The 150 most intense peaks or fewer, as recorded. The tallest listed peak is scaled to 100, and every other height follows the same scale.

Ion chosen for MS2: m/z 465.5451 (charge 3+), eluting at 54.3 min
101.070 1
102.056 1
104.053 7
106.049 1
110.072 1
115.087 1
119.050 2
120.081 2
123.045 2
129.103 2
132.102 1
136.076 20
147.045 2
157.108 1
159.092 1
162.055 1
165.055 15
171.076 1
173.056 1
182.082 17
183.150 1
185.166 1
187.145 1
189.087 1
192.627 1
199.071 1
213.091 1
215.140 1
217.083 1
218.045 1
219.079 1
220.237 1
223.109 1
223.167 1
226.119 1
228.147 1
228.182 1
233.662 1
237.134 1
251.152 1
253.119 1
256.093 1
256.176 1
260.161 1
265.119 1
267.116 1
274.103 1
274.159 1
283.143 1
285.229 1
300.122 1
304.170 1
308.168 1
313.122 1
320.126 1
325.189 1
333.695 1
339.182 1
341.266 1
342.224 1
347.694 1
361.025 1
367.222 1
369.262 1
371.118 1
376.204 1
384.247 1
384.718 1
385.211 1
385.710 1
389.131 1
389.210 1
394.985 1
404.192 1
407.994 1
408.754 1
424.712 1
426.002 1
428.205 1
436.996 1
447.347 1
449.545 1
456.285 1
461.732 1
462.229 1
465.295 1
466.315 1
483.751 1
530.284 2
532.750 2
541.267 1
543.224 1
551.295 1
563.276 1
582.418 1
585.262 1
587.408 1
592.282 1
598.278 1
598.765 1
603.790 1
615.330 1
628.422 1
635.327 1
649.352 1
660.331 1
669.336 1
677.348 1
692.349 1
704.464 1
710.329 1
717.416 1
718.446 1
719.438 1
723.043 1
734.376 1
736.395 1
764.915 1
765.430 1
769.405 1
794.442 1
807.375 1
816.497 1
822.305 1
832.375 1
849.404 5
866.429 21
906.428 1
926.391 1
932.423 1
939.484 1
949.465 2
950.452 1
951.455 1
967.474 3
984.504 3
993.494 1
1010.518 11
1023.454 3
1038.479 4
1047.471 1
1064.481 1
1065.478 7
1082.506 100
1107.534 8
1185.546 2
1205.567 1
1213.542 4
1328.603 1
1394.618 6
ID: RARYFGDTDMY (highly likely)
Modified residues: none; Formula: C61H87N17O19S; Calculated monoisotopic mass: 1393.6085 Da; Precursor mass error: +3.6 ppm; Bond coverage: 9 of 10; Protein: DnaJ homolog subfamily B member 12 (DNAJB12, Q9NXW2); Protein positions: 342-352; Neutral mass: 1393.613 Da; Order not fixed by the main ion series: R1-A2
Peak labels: immonium M 104.053; immonium F 120.081; immonium Y 136.076; internal GD 173.056; y1 182.082; internal DT-CO 189.087; b3^2 192.627; internal DT-H2O 199.071; internal DT 217.083; b2 228.147; internal GDT-H2O 256.093; internal GDT 274.103; b4^2 274.159; y2 313.122; internal FGD 320.126; b5-NH3^2 339.182; b5^2 347.694; b3-NH3 367.222; b6^2 376.204; b3 384.247; internal GDTD 389.131; b7-H2O^2 424.712; b4-NH3 530.284; b9-H2O^2 532.750; b10-NH3^2 598.765; b5-NH3 677.348; b6-NH3 734.376; b7-NH3 849.404; b7 866.429; a8 939.484; b8-H2O 949.465; b8-NH3 950.452; b8-NH3 isotope 951.455; b8 967.474; b9-NH3 1065.478; b9 1082.506; a10 1185.546; b10 1213.542; p 1394.618

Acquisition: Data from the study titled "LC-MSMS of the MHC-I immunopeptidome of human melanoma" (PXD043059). The sample was obtained from Homo sapiens. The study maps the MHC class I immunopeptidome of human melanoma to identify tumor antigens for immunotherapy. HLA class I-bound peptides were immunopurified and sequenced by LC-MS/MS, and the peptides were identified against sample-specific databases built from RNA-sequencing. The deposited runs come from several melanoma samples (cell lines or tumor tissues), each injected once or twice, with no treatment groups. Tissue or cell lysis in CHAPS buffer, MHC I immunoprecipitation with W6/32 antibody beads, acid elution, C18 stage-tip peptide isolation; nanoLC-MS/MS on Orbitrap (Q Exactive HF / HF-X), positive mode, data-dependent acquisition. Recorded for this sample: extract: MHC class I immunoprecipitated peptides. Take into account that no protease digestion was applied to these peptides.